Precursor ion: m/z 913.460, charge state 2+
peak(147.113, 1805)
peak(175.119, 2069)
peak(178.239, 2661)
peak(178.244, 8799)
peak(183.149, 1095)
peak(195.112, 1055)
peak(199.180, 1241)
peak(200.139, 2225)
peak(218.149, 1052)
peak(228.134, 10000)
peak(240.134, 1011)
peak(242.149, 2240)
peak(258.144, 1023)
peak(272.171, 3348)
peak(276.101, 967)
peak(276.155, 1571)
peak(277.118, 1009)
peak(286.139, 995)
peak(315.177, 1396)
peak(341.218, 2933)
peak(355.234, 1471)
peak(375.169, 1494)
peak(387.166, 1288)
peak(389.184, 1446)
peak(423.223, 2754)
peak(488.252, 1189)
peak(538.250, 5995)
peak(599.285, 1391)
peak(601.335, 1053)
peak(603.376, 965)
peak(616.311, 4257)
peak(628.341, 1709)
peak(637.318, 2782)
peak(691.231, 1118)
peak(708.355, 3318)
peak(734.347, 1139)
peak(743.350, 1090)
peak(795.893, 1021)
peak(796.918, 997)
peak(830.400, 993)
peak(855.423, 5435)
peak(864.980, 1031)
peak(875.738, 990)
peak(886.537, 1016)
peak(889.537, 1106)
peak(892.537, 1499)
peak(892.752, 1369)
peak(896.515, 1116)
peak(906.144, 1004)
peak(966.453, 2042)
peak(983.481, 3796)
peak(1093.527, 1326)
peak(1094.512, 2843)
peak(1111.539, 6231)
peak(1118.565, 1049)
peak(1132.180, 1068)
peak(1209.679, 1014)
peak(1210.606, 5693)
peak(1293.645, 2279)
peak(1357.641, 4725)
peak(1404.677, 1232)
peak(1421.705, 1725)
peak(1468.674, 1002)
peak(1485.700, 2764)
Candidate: (carb)-ALLQM(ox)VQQFAVDFEK
Probability: 70%
Alternative assignments: none in contention
Neutral mass: 1824.905 Da
Peak identities: {"147.113": "y1", "200.139": "a2", "228.134": "b2", "242.149": "internal LQ", "258.144": "y2-H2O", "276.101": "internal QM(ox)", "276.155": "y2", "277.118": "internal FE", "286.139": "internal AVD", "341.218": "b3", "355.234": "internal LLQ", "375.169": "internal QM(ox)V", "389.184": "internal LQM(ox)", "423.223": "y3", "488.252": "internal LQM(ox)V", "538.250": "y4", "599.285": "b5-NH3", "616.311": "b5", "637.318": "y5", "708.355": "y6", "734.347": "y12-H2O^2+", "743.350": "y12^2+", "855.423": "y7", "966.453": "y8-NH3", "983.481": "y8", "1093.527": "y9-H2O", "1094.512": "y9-NH3", "1111.539": "y9", "1118.565": "b9", "1210.606": "y10", "1293.645": "y11-CH4SO", "1357.641": "y11", "1421.705": "y12-CH4SO", "1468.674": "y12-NH3", "1485.700": "y12"}

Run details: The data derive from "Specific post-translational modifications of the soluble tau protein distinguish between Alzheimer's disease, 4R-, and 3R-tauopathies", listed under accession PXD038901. The sample material stems from Homo sapiens. Recorded for this sample: material: post mortem brain cortex. Peptides were produced with trypsin as the protease. Data were collected with HCD fragmentation on Orbitrap Fusion Lumos.